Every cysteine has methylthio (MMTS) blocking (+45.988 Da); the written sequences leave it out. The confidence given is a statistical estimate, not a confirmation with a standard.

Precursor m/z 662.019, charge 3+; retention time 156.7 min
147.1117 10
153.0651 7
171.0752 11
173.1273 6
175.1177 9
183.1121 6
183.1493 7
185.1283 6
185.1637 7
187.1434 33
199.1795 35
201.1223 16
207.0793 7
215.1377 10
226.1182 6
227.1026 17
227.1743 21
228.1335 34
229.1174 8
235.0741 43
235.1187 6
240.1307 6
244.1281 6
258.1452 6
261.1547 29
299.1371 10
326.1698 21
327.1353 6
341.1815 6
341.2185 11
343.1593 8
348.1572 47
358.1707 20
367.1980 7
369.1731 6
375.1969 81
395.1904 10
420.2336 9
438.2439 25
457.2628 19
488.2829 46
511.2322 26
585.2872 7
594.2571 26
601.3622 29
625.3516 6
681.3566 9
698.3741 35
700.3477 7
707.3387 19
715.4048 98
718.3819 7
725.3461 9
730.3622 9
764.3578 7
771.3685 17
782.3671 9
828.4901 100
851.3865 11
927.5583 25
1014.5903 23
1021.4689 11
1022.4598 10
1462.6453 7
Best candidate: M(+15.99)SLYTLGSTSVLNLLNNK
Probability: 99%
Close rivals: n/a
Formula: C86H146N22O29S; Calculated mass: 1983.0347 Da; Intensity explained: 73%; Bonds covered: 13 of 17; Protein match: Chitin synthase 3 complex protein CSI2 (CSI2, Q08054); Residues: 216-233; Protein's organism: Saccharomyces cerevisiae; Residues the ladder does not order: M1-S2, Y4-L6, S8-T9
Annotated peaks: y1 147.11; b2-64 171.08; internal-SL-28 173.13; internal-SL-18 183.11; internal-TL-28 187.14; internal-LL-28 199.18; internal-SL 201.12; a2 207.08; internal-TL 215.14; internal-LL 227.17; internal-LN 228.13; b2 235.07; y2-17 244.13; internal-LGS 258.15; y2 261.15; internal-LNL 341.22; b3 348.16; y3-17 358.17; y3 375.20; y4 488.28; b5-18 594.26; y5 601.36; y6-17 698.37; b6-18 707.34; y6 715.40; b6 725.35; b7-18 764.36; b7 782.37; y7 828.49; b8-18 851.39; y8 927.56; y9 1014.59

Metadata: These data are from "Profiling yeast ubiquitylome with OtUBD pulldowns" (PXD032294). Sampled organism(s): Saccharomyces cerevisiae. The study tests an affinity resin built from a high-affinity ubiquitin-binding domain (OtUBD) for enriching ubiquitylated proteins from budding yeast lysates. One experiment compares OtUBD resin with a control resin under native and denaturing lysis. A second compares OtUBD-enriched ubiquitylomes of wild-type yeast with E3 ligase deletion strains (bre1Δ, pib1Δ) by label-free quantitation. The sample: material: whole cell lysate, affinity pulldown eluate; medium: YPD; time: mid-exponential phase. The proteins were cleaved with trypsin. Source instrument: Q Exactive.